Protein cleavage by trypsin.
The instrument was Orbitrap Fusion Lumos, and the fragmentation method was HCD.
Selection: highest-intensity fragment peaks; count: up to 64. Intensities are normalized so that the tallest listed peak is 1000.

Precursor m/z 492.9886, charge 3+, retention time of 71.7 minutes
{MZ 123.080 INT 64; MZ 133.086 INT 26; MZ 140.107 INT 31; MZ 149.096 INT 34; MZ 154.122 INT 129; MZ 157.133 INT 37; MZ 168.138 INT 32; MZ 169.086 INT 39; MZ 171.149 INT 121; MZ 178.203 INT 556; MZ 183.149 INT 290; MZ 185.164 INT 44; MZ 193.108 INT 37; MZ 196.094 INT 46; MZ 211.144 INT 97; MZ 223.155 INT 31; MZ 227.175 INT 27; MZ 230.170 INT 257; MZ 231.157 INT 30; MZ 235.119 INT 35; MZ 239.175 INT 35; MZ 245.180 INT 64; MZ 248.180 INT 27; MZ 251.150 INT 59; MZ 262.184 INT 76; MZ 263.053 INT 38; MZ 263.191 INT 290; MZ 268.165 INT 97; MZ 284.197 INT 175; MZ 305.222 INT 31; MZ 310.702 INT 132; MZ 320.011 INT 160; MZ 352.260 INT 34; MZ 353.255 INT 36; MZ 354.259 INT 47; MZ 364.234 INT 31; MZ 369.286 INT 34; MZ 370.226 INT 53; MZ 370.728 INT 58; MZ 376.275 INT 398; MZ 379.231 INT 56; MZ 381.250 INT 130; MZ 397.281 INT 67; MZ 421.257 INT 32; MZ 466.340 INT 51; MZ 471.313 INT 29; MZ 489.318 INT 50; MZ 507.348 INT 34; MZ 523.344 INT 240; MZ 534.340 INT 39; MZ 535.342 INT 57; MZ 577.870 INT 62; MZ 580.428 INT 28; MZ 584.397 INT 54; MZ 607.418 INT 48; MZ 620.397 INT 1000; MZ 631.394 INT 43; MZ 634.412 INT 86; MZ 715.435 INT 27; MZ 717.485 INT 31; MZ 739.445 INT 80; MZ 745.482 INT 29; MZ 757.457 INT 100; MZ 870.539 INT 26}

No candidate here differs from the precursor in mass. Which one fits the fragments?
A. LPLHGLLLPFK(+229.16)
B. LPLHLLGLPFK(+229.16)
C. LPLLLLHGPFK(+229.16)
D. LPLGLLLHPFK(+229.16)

Candidate D: LPLGLLLHPFK(+229.16).

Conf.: confident, 99%
Labelled peaks:
y1: 376.28
y2: 523.34
y3: 620.40
y3++: 310.70
y4: 757.46
y4++: 379.23
y5: 870.54
b2: 211.14
b4: 381.25
b6: 607.42
y4-H2O: 739.45
a2: 183.15
a4: 353.26
int. LH-CO: 223.16
int. LL: 227.18
int. HP: 235.12
int. LH: 251.15
int. PLG: 268.17
int. LGL: 284.20
int. LLH: 364.23
int. LGLL: 397.28
cleaved tag: 230.17